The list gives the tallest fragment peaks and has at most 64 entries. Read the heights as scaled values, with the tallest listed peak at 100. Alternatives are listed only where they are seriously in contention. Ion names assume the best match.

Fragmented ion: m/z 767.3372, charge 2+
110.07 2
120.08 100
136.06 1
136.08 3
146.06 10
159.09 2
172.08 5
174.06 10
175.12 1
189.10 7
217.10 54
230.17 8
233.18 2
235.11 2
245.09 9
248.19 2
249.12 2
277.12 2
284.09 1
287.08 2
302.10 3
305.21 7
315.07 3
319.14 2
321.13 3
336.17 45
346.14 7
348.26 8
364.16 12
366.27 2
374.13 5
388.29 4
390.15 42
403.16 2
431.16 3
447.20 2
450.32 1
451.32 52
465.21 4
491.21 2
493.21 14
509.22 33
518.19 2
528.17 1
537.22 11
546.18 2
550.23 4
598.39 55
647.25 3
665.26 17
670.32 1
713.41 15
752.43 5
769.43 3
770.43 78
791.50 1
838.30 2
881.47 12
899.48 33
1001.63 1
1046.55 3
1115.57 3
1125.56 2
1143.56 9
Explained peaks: [(120.08, "imm F"), (770.43, "y4"), (598.39, "y2"), (451.32, "y1"), (390.15, "b3-H3PO4"), (899.48, "y5"), (713.41, "y3"), (881.47, "y5-H2O"), (537.22, "b4-H3PO4"), (146.06, "a1"), (174.06, "b1"), (305.21, "whole tag"), (752.43, "y4-H2O"), (315.07, "internal-FS[+79.9663]"), (302.10, "internal-EGD"), (321.13, "b2"), (1115.57, "y7-H3PO4"), (1046.55, "y6"), (277.12, "internal-FE"), (249.12, "internal-FE-CO"), (287.08, "internal-FS[+79.9663]-CO"), (838.30, "b7-H3PO4"), (284.09, "internal-EGD-H2O")]
Possible identities:
  [+42.0106]-MFS[+79.9663]FEGDFK[+304.2071] (confidence 0.99)
Monoisotopic mass: 1532.6583 Da | Error: +1.0 ppm | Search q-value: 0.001 | Protein's organism: Rattus norvegicus | Residues the ladder does not order: none

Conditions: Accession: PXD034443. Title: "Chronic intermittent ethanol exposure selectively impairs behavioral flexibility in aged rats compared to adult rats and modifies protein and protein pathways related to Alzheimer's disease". Organism of origin: Rattus norvegicus. Digest: trypsin. Tandem mass spectra were obtained on Q Exactive HF.